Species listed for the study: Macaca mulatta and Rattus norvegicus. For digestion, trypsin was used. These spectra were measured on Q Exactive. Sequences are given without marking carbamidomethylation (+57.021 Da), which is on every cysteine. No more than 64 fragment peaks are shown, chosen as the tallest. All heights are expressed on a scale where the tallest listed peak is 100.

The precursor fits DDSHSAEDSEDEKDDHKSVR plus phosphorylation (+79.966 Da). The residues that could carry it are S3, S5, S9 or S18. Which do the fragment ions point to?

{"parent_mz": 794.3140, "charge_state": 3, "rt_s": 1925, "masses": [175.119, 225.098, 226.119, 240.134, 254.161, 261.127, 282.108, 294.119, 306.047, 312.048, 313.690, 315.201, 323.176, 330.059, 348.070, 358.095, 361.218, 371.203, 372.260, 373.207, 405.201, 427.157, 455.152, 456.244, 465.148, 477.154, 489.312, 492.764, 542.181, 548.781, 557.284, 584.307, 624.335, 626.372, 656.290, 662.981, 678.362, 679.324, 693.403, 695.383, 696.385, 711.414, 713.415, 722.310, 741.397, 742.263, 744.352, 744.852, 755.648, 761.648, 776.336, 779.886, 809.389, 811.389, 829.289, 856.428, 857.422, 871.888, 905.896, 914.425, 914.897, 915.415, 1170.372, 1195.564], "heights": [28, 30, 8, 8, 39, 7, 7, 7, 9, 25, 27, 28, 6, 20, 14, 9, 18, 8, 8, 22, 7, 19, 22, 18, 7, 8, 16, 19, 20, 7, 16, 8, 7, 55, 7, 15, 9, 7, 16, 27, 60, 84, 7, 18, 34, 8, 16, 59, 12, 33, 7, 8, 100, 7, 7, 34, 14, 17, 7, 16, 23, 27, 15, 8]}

The modification is located at S9, i.e. DDSHSAEDS(+79.97)EDEKDDHKSVR. What is seen for b5 at 542.181 and b7 at 742.263 fits S9 and does not fit S5. Supporting ion data: b4 at 455.152, b5 at 542.181 and b7 at 742.263. Fit: S9, not S3. Fits S9, not S18: y5 at 626.372, y6 at 741.397 and y7 at 856.428.

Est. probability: 98%
Labelled peaks:
y5	626.372
y7	856.428
y6	741.397
parent-H3PO4(3+)	761.648
KSV internal	315.201
y1	175.119
y5(2+)	313.690
y16-H3PO4(2+)	914.897
b4	455.152
b5	542.181
y8(2+)	492.764
a4	427.157
y3	361.218
y4	489.312
y9(2+)	557.284
b11-H3PO4	1170.372
y6(2+)	371.203
b7	742.263
y11(2+)	679.324
b15-H3PO4(2+)	829.289